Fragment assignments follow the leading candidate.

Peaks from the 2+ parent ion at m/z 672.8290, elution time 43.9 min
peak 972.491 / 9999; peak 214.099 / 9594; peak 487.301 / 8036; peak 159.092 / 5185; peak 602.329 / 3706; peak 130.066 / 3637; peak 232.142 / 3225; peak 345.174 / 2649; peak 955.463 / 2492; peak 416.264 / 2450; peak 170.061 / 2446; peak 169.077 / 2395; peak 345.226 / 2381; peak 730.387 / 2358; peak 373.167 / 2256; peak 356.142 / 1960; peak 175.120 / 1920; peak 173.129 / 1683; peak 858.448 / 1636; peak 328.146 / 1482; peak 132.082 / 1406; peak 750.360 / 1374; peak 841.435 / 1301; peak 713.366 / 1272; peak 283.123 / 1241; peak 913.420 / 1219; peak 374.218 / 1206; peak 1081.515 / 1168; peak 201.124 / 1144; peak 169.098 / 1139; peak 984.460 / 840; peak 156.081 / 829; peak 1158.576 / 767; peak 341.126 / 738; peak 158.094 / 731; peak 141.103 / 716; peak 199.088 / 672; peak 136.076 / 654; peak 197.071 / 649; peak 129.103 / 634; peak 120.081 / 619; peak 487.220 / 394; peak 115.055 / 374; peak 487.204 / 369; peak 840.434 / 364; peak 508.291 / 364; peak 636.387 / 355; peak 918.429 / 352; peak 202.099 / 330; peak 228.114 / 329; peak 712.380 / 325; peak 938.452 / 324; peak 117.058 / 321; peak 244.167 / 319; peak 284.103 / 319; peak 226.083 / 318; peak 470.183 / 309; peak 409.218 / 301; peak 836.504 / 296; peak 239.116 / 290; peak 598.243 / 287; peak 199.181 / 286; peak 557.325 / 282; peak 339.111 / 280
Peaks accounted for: y1 = 175.120, y2 = 232.142, y3 = 345.226, y4 = 416.264, y5 = 487.301, y6 = 602.329, y7 = 730.387, y8 = 858.448, y9 = 972.491, y10 = 1158.576, b2 = 373.167, y1-17 = 158.094, y7-18 = 712.380, y7-17 = 713.366, y8-18 = 840.434, y9-17 = 955.463, b3-17 = 470.183, b4-17 = 598.243, a2 = 345.174, Imm-W = 159.092
Rank 1: WWNQQDAALGR (prob. 0.99)
Mods: none
Formula: C60H85N19O17
Theoretical neutral mass: 1343.6371 Da
Explained intensity: 53%
Backbone bonds with an ion: 10 of 10
From protein: Protein misato homolog 1 (MSTO1, Q9BUK6)
Measured neutral mass: 1343.643 Da
Residues the ladder does not order: none

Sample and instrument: The sample was prepared from Homo sapiens. Ions fragmented via HCD.